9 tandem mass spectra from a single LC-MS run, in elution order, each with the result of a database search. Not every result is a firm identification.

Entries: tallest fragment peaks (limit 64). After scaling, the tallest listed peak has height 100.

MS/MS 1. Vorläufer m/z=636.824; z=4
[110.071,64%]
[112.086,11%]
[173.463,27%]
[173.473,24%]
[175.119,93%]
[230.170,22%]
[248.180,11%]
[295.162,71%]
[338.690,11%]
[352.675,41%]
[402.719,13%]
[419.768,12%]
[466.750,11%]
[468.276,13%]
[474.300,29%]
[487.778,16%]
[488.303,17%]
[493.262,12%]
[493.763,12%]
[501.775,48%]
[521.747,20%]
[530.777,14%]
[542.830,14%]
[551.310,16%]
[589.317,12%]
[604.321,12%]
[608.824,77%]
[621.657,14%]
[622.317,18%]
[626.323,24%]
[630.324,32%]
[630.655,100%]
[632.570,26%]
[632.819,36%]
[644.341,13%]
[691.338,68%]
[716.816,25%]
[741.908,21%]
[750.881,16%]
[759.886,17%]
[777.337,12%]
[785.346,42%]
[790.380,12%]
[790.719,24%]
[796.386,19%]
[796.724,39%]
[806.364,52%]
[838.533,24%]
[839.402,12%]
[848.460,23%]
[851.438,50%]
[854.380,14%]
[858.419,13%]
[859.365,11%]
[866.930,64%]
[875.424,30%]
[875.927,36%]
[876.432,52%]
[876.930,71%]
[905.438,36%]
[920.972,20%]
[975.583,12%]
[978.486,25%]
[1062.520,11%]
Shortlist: {"(tmt)-K(tmt)NHHHGQGQWGDDGSNRR": "90%"}
Explained intensity: 33% | Bond coverage: 7 of 17 | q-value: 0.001 | From protein: von willebrand factor (VWF) type A domain-containing protein (CTHT_0026150, G0S6B4) | Location: 466-483
Marked peaks:
* 110.071 = imm(H)
* 112.086 = imm(R-NH3)
* 175.119 = y1+
* 230.170 = tag ion
* 295.162 = y5++
* 352.675 = y6++
* 419.768 = b3++
* 488.303 = b4++
* 589.317 = y5+
* 632.570 = precursor-NH3++++
* 632.819 = precursor-NH3++++ isotope
* 716.816 = y13++
* 741.908 = b9++
* 785.346 = y14++
* 790.719 = b17+++
* 838.533 = b3+
* 859.365 = y8-NH3+
* 920.972 = b12++
* 975.583 = b4+
* 978.486 = b13++

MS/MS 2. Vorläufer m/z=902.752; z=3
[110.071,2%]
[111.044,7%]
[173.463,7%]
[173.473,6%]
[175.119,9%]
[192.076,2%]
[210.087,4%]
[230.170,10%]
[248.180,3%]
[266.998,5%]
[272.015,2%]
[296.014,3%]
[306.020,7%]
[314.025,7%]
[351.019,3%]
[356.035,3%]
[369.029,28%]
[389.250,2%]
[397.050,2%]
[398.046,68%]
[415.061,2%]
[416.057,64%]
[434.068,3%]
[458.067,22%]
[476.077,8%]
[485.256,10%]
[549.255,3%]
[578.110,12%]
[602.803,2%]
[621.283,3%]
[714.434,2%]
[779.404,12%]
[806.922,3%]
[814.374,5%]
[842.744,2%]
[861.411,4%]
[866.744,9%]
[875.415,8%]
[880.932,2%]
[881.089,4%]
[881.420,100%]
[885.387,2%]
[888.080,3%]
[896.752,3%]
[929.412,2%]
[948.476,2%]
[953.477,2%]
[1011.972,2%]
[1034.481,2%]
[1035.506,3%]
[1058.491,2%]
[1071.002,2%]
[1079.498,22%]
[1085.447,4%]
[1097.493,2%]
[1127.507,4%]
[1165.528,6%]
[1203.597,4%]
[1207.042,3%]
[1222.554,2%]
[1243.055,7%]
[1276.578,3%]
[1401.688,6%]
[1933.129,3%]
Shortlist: {"(tmt)-M(ox)GDHC(cam)TSDRPTPAGQSSTGEITR": "90%"}
Explained intensity: 36% | Bond coverage: 8 of 22 | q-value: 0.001 | From protein: Dienelactone hydrolase domain-containing protein (CTHT_0051420, G0SDD7) | Location: 37-59
Marked peaks:
* 110.071 = imm(H)
* 175.119 = y1+
* 230.170 = tag ion
* 389.250 = y3+
* 485.256 = b3-CH4SO+
* 549.255 = b3+
* 779.404 = y15++
* 881.420 = precursor-CH4SO+++
* 896.752 = precursor-H2O+++
* 1035.506 = y10+
* 1079.498 = y20++
* 1085.447 = b8-CH4SO+
* 1165.528 = y22++
* 1203.597 = y12+
* 1207.042 = b21-H2O++
* 1401.688 = y14+

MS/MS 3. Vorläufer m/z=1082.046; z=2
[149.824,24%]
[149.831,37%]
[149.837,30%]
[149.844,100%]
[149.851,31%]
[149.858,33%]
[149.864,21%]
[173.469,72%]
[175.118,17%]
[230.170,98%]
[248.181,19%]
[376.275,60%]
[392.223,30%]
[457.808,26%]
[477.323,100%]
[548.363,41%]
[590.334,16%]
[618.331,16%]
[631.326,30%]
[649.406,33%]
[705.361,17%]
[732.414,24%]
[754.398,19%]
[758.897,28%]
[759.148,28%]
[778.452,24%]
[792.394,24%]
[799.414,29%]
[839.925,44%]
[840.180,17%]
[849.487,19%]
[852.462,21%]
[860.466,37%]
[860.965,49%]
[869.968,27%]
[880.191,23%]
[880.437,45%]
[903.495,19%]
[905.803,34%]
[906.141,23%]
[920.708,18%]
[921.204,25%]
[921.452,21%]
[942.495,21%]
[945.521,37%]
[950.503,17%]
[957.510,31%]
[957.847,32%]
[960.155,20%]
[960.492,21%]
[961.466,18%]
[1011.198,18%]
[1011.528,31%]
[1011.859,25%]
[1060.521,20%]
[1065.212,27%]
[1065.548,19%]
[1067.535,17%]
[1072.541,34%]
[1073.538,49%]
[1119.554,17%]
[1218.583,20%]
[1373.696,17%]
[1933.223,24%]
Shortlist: {"(tmt)-EGTNPTGSSSAPANESAK(tmt)": "60%"}
Marked peaks:
* 230.170 = tag ion
* 376.275 = y1+
* 631.326 = b4+
* 945.521 = y7+
* 1060.521 = b9+
* 1073.538 = precursor-NH3++
* 1218.583 = b11+

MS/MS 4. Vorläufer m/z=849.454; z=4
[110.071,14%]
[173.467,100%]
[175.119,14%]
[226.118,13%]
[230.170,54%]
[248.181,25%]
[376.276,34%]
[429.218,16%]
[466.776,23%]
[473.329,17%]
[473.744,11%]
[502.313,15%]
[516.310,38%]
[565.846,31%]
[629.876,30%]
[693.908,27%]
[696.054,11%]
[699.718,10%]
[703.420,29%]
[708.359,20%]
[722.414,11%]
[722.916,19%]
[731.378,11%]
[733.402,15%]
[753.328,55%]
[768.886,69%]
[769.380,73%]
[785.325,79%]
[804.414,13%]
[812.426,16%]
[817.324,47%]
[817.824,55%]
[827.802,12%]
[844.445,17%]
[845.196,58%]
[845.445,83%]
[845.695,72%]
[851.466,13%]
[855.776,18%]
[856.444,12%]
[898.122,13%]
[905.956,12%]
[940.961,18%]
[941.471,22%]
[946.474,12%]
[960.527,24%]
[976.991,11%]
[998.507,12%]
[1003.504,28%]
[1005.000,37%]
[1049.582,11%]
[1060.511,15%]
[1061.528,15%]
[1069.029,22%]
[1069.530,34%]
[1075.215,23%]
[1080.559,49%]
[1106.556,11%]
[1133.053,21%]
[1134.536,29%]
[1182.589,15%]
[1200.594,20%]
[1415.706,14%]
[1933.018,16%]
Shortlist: {"(tmt)-SEK(tmt)EVVQQGAADSAARPHDEQPTEK(tmt)": "99%"}
Explained intensity: 43% | Bond coverage: 12 of 24 | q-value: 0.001 | From protein: Oligopeptide transporter protein (CTHT_0074600, G0SI59) | Location: 2-26
Marked peaks:
* 110.071 = imm(H)
* 230.170 = tag ion
* 376.276 = y1+
* 466.776 = b4++
* 516.310 = b5++
* 565.846 = b6++
* 629.876 = b7++
* 693.908 = b8++
* 696.054 = b16+++
* 703.420 = y4+
* 722.414 = b9++
* 804.414 = y12++
* 812.426 = b19+++
* 845.196 = precursor-NH3++++
* 845.445 = precursor-NH3++++ isotope
* 845.695 = precursor-NH3++++ 2nd isotope
* 898.122 = b21+++
* 940.961 = y15++
* 941.471 = y15++ isotope
* 960.527 = y6+
* 1005.000 = y17++
* 1060.511 = y18-NH3++
* 1069.029 = y18++
* 1069.530 = y18++ isotope
* 1133.053 = y19++
* 1182.589 = y20++

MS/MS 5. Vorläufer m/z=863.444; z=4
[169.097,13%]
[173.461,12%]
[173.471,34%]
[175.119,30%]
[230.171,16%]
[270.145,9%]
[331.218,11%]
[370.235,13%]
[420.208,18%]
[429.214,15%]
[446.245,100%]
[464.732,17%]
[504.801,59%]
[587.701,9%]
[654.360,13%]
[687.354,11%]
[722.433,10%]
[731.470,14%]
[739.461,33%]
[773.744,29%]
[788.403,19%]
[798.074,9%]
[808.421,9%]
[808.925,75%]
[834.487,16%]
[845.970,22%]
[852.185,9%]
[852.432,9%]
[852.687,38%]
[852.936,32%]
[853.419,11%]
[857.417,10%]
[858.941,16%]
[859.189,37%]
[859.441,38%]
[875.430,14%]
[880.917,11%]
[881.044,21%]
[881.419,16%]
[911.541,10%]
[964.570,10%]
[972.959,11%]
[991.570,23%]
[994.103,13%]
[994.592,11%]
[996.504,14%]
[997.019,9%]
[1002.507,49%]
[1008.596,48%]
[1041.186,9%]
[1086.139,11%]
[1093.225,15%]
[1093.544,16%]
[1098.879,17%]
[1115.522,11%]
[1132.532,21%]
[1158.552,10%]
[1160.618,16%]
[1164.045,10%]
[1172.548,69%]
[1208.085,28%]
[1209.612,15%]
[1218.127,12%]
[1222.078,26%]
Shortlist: {"(tmt)-TDPSGTSAADASAENRPSPSTNVPATPTPLRR": "90%"}
Explained intensity: 59% | Bond coverage: 15 of 31 | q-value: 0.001 | From protein: HECT-type E3 ubiquitin transferase (CTHT_0005350, G0RY44) | Location: 287-318
Marked peaks:
* 169.097 = int. PA
* 175.119 = y1+
* 230.171 = tag ion
* 270.145 = int. PAT
* 331.218 = b1+
* 370.235 = y6++
* 446.245 = b2+
* 504.801 = y9++
* 654.360 = y18+++
* 687.354 = b5+
* 722.433 = y6-NH3+
* 739.461 = y6+
* 773.744 = y22+++
* 788.403 = b6+
* 845.970 = y16++
* 857.417 = b7-H2O+
* 858.941 = precursor-H2O++++
* 859.189 = precursor-NH3++++
* 859.441 = y25+++
* 875.430 = b7+
* 880.917 = b16++
* 881.419 = b16++ isotope
* 911.541 = y8+
* 972.959 = b18++
* 991.570 = y9-NH3+
* 1002.507 = y30+++
* 1008.596 = y9+
* 1115.522 = b21++
* 1132.532 = b10+
* 1172.548 = b22++
* 1222.078 = b23++

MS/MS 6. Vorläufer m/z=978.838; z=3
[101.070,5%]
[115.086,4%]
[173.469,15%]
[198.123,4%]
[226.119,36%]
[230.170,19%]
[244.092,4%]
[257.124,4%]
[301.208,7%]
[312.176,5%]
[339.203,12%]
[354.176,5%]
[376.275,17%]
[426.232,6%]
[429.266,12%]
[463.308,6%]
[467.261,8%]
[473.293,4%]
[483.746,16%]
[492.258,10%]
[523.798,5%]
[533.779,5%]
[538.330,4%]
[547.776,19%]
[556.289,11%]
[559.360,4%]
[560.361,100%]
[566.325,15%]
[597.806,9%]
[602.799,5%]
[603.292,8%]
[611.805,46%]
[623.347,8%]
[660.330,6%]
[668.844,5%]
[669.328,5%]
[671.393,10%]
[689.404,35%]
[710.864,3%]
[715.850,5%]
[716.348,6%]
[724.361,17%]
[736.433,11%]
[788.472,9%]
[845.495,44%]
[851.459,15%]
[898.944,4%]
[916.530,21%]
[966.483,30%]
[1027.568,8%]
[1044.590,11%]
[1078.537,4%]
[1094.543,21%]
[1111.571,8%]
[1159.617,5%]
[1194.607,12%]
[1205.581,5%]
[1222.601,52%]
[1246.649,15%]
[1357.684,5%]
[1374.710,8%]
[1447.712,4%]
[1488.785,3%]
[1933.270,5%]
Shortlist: {"(tmt)-AQHGIDDQQPQIQSDQAGVEPSK(tmt)": "99%"}
Explained intensity: 87% | Bond coverage: 22 of 22 | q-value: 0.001 | From protein: Uncharacterized protein (CTHT_0058580, G0SCW2) | Location: 163-185
Marked peaks:
* 101.070 = imm(Q)
* 198.123 = int. QP-CO
* 226.119 = int. QP
* 230.170 = tag ion
* 244.092 = int. DQ
* 257.124 = int. QQ
* 301.208 = b1+
* 312.176 = b4++
* 339.203 = int. PQI
* 354.176 = int. QQP
* 376.275 = y1+
* 426.232 = b6++
* 429.266 = b2+
* 463.308 = y2+
* 467.261 = int. QPQI
* 483.746 = b7++
* 538.330 = a3+
* 547.776 = b8++
* 560.361 = y3+
* 566.325 = b3+
* 602.799 = b9-H2O++
* 603.292 = b9-NH3++
* 611.805 = b9++
* 623.347 = b4+
* 660.330 = b10++
* 671.393 = y4-H2O+
* 689.404 = y4+
* 715.850 = b11-NH3++
* 716.348 = b11-NH3++ isotope
* 724.361 = b11++
* 736.433 = b5+
* 788.472 = y5+
* 845.495 = y6+
* 851.459 = b6+
* 916.530 = y7+
* 966.483 = b7+
* 1027.568 = y8-NH3+
* 1044.590 = y8+
* 1094.543 = b8+
* 1159.617 = y9+
* 1194.607 = a9+
* 1205.581 = b9-NH3+
* 1222.601 = b9+
* 1246.649 = y10+
* 1357.684 = y11-NH3+
* 1374.710 = y11+
* 1447.712 = b11+

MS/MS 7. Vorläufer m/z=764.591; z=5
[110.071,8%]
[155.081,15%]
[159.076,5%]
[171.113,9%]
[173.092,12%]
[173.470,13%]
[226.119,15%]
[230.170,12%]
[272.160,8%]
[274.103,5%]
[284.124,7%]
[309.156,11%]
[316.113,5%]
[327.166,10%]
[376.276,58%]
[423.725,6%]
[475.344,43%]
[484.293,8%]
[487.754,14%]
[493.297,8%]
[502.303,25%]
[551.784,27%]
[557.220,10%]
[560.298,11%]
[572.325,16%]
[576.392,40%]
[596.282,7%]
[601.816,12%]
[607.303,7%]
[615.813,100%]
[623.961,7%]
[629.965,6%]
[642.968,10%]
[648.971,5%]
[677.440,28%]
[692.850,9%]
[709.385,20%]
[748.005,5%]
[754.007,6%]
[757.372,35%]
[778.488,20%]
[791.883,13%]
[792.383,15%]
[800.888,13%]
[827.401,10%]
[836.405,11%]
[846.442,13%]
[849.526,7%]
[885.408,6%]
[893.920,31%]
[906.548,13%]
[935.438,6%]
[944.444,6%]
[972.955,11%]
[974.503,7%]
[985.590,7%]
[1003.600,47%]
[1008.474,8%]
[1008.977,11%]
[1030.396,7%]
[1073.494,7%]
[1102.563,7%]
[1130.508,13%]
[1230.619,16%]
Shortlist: {"(tmt)-AAAEHHQQQPGESADTGAEDLTAVATPGATTTVK(tmt)": "99%"}
Explained intensity: 91% | Bond coverage: 23 of 33 | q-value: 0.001 | From protein: Uncharacterized protein (CTHT_0042340, G0SAH8) | Location: 72-105
Marked peaks:
* 110.071 = imm(H)
* 155.081 = int. PG
* 159.076 = int. SA
* 171.113 = int. AV
* 173.092 = int. TA
* 226.119 = int. QP
* 230.170 = tag ion
* 272.160 = int. TAV
* 274.103 = int. GES
* 284.124 = int. PGE
* 316.113 = int. AED
* 327.166 = int. ATPG
* 376.276 = y1+
* 423.725 = b6++
* 475.344 = y2+
* 487.754 = b7++
* 493.297 = y8-H2O++
* 502.303 = y8++
* 551.784 = b8++
* 557.220 = int. PGESAD
* 572.325 = b4+
* 576.392 = y3+
* 596.282 = b15+++
* 607.303 = b9-NH3++
* 615.813 = b9++
* 629.965 = b16+++
* 648.971 = b17+++
* 677.440 = y4+
* 692.850 = b11++
* 709.385 = b5+
* 754.007 = b20+++
* 757.372 = b12++
* 778.488 = y5+
* 791.883 = b13-H2O++
* 792.383 = b13-H2O++ isotope
* 800.888 = b13++
* 827.401 = b14-H2O++
* 836.405 = b14++
* 846.442 = b6+
* 849.526 = y6+
* 885.408 = b15-NH3++
* 893.920 = b15++
* 906.548 = y7+
* 935.438 = b16-H2O++
* 944.444 = b16++
* 972.955 = b17++
* 974.503 = b7+
* 985.590 = y8-H2O+
* 1003.600 = y8+
* 1008.474 = b18++
* 1008.977 = b18++ isotope
* 1102.563 = b8+
* 1130.508 = b20++
* 1230.619 = b9+

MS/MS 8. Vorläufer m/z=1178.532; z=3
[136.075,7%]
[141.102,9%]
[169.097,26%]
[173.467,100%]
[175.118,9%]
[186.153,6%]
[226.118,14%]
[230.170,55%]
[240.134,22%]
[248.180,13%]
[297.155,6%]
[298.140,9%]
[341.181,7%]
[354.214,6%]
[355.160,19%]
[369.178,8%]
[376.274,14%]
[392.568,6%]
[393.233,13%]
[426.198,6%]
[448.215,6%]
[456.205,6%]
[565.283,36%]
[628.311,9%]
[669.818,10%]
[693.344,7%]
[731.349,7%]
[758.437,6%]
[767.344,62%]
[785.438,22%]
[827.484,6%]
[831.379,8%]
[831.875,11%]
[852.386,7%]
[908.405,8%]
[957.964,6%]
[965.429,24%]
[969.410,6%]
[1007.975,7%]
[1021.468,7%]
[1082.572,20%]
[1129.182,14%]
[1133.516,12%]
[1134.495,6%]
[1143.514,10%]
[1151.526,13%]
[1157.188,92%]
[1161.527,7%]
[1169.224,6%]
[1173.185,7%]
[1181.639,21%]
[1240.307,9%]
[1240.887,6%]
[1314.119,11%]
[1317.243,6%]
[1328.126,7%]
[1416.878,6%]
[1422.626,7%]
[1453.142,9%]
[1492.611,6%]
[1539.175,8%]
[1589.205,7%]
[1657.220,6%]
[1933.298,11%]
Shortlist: {"(tmt)-YGDQYENRYDQPGNIYGGETYEM(ox)NQAGR": "90%"}
Explained intensity: 39% | Bond coverage: 9 of 27 | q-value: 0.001 | From protein: MARVEL domain-containing protein (CTHT_0065350, G0SG78) | Location: 271-298
Marked peaks:
* 136.075 = imm(Y)
* 175.118 = y1+
* 230.170 = tag ion
* 393.233 = b1+
* 565.283 = b3+
* 628.311 = b8++
* 693.344 = b4+
* 767.344 = b10++
* 831.379 = b11++
* 831.875 = b11++ isotope
* 908.405 = b13++
* 965.429 = b14++
* 1021.468 = y9-CH4SO+
* 1151.526 = b18-H2O++
* 1157.188 = precursor-CH4SO+++

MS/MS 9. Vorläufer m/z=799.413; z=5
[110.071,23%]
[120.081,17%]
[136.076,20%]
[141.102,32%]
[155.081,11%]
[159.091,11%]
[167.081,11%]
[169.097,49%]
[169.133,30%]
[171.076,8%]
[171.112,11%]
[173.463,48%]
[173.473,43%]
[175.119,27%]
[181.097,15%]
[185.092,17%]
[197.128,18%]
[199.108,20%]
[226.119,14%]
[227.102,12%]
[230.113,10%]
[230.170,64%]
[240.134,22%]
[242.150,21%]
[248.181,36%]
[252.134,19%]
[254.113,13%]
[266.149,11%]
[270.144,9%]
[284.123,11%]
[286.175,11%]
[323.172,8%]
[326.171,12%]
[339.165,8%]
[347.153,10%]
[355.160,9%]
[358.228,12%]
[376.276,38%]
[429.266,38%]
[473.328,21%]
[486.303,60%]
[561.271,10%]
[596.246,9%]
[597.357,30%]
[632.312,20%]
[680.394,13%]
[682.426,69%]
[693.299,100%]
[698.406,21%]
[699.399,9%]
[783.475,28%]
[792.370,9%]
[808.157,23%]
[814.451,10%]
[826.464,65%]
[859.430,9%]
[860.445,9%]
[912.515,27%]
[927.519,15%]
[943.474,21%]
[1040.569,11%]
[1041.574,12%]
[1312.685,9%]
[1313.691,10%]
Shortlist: {"(tmt)-QAPATQPTASSPTPSSITSPVEGSTAGSQQETPVPLTR": "90%"}
Explained intensity: 40% | Bond coverage: 12 of 37 | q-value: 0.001 | From protein: Dihydrolipoamide acetyltransferase component of pyruvate dehydrogenase complex (CTHT_0009610, G0S0D3) | Location: 236-273
Marked peaks:
* 175.119 = y1+
* 230.113 = int. TAG
* 230.170 = tag ion
* 240.134 = int. APA
* 252.134 = int. PAT-H2O
* 270.144 = int. PAT
* 326.171 = int. PVE
* 358.228 = b1+
* 429.266 = b2+
* 486.303 = y4+
* 597.357 = b4+
* 680.394 = b5-H2O+
* 682.426 = y6+
* 698.406 = b5+
* 783.475 = y7+
* 826.464 = b6+
* 912.515 = y8+
* 1040.569 = y9+
* 1041.574 = y9+ isotope
* 1312.685 = y12+
* 1313.691 = y12+ isotope

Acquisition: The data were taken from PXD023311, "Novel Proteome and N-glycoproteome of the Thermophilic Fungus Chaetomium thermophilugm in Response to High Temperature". This sample is of Thermochaetoides thermophila origin. Recorded for this sample: strain: CGMCC 3.17990; material: mycelium; medium: CCM medium; time: 3 days growth; temperature: 30, 50 and 55 °C mixed in one TMT set; fraction: 2. The digestion used trypsin. Instrument: Q Exactive Plus; fragmentation: HCD.